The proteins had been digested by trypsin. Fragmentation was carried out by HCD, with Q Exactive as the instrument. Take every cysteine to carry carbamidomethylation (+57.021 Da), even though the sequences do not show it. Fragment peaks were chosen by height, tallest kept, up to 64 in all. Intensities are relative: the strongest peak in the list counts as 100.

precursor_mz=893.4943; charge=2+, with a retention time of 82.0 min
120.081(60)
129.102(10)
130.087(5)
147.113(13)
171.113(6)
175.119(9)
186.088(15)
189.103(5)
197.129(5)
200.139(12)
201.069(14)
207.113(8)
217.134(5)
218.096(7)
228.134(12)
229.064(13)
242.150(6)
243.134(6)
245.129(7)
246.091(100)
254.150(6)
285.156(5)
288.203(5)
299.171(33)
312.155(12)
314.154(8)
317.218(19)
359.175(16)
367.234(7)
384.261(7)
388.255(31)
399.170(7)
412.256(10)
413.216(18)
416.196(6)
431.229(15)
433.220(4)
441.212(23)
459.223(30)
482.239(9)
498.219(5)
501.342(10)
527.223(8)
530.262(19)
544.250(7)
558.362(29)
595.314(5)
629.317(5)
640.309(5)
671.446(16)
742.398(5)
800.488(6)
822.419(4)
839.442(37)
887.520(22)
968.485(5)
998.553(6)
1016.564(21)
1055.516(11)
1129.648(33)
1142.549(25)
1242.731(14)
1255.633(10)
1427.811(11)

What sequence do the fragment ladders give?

In neutral form, the 2+ precursor at m/z 893.4943 has a mass of 1784.974 Da.

y ladder from the C-terminus, baseline water + proton = 19.018:
y1 147.113: +128.095 = K
y3 317.218: +170.105 = a gap, perhaps A + V, or G + L/I
y4 388.255: +71.037 = A
y5 501.342: +113.087 = L/I
y6 558.362: +57.020 = G
y7 671.446: +113.084 = L/I
y8 800.488: +129.042 = E
y9 887.520: +87.032 = S
y10 1016.564: +129.044 = E
y11 1129.648: +113.084 = L/I
y12 1242.731: +113.083 = L/I
y14 1427.811: +185.080 = a gap, perhaps A + N, or G + Q
The last y ion falls 358.17 short of MH+, which corresponds to a gap that this step does not resolve

b-ion ladder, read starting at the N-terminus, from a single proton (1.007):
b2 246.091: +245.084 = a gap, perhaps M + N
b3 359.175: +113.084 = L/I
b4 416.196: +57.021 = G
b5 544.250: +128.054 = Q

Result: <gap 245.084>LGQLLESELGLA<gap 170.105>K, incomplete where a mass is shown. Each L may be isoleucine.

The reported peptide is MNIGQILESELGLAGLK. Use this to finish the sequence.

245.084 = MN (calculated 245.083)
170.105 = GL (calculated 170.106)
Its calculated mass is 1784.971 Da, and the precursor gives 1784.974.

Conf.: firm
Fragment matches: 147.113 y1+ +K | 317.218 y3+ +GL | 388.255 y4+ +A | 501.342 y5+ +L | 558.362 y6+ +G | 671.446 y7+ +L | 800.488 y8+ +E | 887.520 y9+ +S | 1016.564 y10+ +E | 1129.648 y11+ +L | 1242.731 y12+ +I | 1427.811 y14+ +GQ | 246.091 b2+ +MN | 359.175 b3+ +I | 416.196 b4+ +G | 544.250 b5+ +Q | 129.102 y1-H2O+ | 130.087 y1-NH3+ | 998.553 y10-H2O+ | 229.064 b2-NH3+ | 399.170 b4-NH3+ | 527.223 b5-NH3+ | 640.309 b6-NH3+ | 968.485 b9-H2O+ | 218.096 a2+ | 171.113 internal IG | 186.088 internal GQ | 200.139 internal NI-CO | 228.134 internal NI | 242.150 internal QI | 243.134 internal LE | 285.156 internal NIG | 299.171 internal IGQ | 412.256 internal IGQI | 413.216 internal NIGQ